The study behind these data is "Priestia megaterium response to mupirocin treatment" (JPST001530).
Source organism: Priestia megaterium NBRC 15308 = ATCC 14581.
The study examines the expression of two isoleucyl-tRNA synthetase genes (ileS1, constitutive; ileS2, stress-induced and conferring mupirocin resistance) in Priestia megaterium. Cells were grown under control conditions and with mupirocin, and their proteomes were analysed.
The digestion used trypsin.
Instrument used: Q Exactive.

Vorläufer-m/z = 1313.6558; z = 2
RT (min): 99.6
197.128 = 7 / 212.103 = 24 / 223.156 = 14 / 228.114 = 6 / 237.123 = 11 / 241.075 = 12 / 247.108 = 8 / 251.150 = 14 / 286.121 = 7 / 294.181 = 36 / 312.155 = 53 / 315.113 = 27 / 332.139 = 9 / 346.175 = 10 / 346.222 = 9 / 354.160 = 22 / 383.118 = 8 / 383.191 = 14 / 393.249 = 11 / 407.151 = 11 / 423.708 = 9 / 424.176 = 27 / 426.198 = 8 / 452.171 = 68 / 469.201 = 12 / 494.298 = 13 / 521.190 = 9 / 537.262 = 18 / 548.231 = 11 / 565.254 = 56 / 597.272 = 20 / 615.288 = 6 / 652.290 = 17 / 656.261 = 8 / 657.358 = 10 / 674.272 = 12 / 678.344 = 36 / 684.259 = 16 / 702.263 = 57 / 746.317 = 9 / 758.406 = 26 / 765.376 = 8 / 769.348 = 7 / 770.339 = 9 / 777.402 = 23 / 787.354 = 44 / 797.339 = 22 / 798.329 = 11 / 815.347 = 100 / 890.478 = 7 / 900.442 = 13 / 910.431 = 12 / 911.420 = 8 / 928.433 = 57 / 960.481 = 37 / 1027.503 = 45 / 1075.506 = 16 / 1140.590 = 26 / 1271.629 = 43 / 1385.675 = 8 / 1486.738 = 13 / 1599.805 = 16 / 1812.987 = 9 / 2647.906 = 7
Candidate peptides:
1. YSPNCHIIVLTNPVDAMTYTVFK (prob. 0.99)
Precursor error: -0.0 ppm
Share of listed intensity explained: 77%
Cleavages seen: 14 of 22
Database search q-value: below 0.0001
From protein: Malate dehydrogenase (mdh, A0A0B6AL51)
Location: 114-136
Species: Priestia megaterium
Observed mass: 2625.297 Da
Annotation: 197.128 (int. PV); 212.103 (int. PN); 223.156 (int. HI-CO); 241.075 (int. CH); 251.150 (int. HI); 294.181 (y2); 312.155 (int. PVD); 315.113 (int. PNC); 354.160 (int. CHI); 383.191 (int. PVDA); 393.249 (y3); 426.198 (int. NPVD); 452.171 (int. PNCH); 494.298 (y4); 565.254 (int. PNCHI); 657.358 (y5); 674.272 (a6); 678.344 (b12++); 684.259 (b6-H2O); 702.263 (b6); 758.406 (y6); 787.354 (a7); 797.339 (b7-H2O); 798.329 (b7-NH3); 815.347 (b7); 900.442 (a8); 910.431 (b8-H2O); 928.433 (b8); 960.481 (y8); 1027.503 (b9); 1075.506 (y9); 1140.590 (b10); 1271.629 (y11); 1385.675 (y12); 1486.738 (y13); 1599.805 (y14)